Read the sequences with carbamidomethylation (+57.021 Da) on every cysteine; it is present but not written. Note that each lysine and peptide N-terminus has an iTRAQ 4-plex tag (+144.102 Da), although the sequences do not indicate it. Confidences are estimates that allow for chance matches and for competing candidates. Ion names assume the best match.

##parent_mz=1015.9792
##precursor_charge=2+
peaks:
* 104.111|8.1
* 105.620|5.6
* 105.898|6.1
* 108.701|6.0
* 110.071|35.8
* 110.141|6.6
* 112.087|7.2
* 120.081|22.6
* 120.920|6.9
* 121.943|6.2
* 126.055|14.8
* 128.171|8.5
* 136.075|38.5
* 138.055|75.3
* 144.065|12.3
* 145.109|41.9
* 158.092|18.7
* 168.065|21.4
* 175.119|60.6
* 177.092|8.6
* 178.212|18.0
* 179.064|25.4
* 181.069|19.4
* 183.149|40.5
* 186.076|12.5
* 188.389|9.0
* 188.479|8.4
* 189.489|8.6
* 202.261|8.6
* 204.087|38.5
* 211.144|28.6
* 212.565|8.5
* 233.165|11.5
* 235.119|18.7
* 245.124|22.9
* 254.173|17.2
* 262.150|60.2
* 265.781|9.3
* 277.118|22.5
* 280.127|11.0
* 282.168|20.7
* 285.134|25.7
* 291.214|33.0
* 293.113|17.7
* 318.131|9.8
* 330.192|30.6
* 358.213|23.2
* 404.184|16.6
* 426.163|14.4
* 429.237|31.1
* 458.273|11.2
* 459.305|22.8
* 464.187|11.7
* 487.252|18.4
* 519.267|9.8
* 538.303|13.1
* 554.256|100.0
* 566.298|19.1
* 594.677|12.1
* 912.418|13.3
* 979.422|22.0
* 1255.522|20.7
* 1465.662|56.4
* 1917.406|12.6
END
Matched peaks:
554.256  y4
175.119  y1
262.150  y2
1465.662  y11
145.109  cleaved tag
183.149  internal-PL-28
136.075  immonium Y
110.071  immonium H
429.237  b2
211.144  internal-PL
285.134  internal-FH
358.213  internal-PLF
245.124  y2-17
120.081  immonium F
277.118  internal-FE
979.422  y7
1255.522  y9
282.168  b1
566.298  b3
158.092  y1-17
235.119  internal-HP
487.252  internal-PLFE
293.113  internal-EY
254.173  a1
426.163  internal-YFD
538.303  a3
112.087  immonium R-17
Possible identities:
1. HFHPLFEYFDYESR - 99%
Monoisotopic mass: 2029.9444 Da
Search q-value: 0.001
Protein: Vacuolar protein sorting-associated protein 35 (Vps35, Q9EQH3)
Observed mass: 2029.944 Da
Order taken from the database: P4-L5, F6-E7, Y8-D10, Y11-E12

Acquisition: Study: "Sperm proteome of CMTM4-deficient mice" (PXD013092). Biological source: Mus musculus. Recorded for this sample: material: sperm; itraq mix: Cmtm4 knockout and wild type. Digestion protease: trypsin. Tandem mass spectra were obtained on Q Exactive.